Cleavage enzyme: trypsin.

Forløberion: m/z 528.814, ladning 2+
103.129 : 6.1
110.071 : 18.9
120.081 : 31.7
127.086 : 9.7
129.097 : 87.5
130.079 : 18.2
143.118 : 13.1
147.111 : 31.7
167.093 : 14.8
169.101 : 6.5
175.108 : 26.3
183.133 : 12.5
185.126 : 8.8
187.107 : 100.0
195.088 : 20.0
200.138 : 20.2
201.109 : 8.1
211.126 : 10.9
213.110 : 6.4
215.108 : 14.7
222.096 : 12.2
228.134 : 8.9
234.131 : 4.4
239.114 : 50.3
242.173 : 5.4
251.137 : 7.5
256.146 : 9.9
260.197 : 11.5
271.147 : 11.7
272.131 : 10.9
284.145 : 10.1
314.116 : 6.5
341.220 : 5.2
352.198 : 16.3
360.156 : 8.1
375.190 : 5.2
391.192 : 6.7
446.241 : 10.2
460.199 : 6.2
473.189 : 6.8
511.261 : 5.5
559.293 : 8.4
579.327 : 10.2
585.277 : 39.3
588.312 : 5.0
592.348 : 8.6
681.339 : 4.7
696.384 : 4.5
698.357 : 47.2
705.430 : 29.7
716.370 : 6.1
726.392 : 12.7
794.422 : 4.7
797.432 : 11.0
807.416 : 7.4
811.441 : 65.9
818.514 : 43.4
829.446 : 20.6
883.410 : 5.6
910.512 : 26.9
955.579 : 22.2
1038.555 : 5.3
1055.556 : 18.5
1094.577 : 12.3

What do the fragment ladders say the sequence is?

Since the precursor at m/z 528.814 has charge 2+, its neutral mass is 1055.613 Da.

y series, C-terminal end first, starting from the mass of water plus a proton (19.018):
y1 147.111: +128.093 = K
y2 260.197: +113.086 = L/I
y ion 592.348: +332.151 = a gap of unknown composition
y ion 705.430: +113.082 = L/I
y ion 818.514: +113.084 = L/I
y ion 955.579: +137.065 = H
From the final y ion to the full peptide (MH+): 101.04 = T

b ladder, starting at 1.007 for a proton, read from the N-terminus:
b2 239.114: +238.107 = a gap (could be H + T, in either order)
b3 352.198: +113.084 = L/I
b5 579.327: +227.129 = a gap (could be A + R, or L/I + N, or Q + V, in either order)
b6 726.392: +147.065 = F
b7 797.432: +71.040 = A
b8 910.512: +113.080 = L/I
From the final b ion to the full peptide (MH+, water subtracted): 128.10 = K

Between the cleavages of b 579.327 and y 592.348, by the precursor mass: 114.05 = N

With a calculated mass of 1055.613 Da, THILNFALK is the matched peptide. The masses do not tell L from I, so that choice is not read from the ladders.

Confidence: secure
What each peak is:
mz,ion
147.111,y1
260.197,y2
592.348,y5
705.430,y6
818.514,y7
955.579,y8
239.114,b2
352.198,b3
579.327,b5
726.392,b6
797.432,b7
910.512,b8
341.220,int(ILN)
446.241,int(LNFA)
110.071,H immonium
120.081,F immonium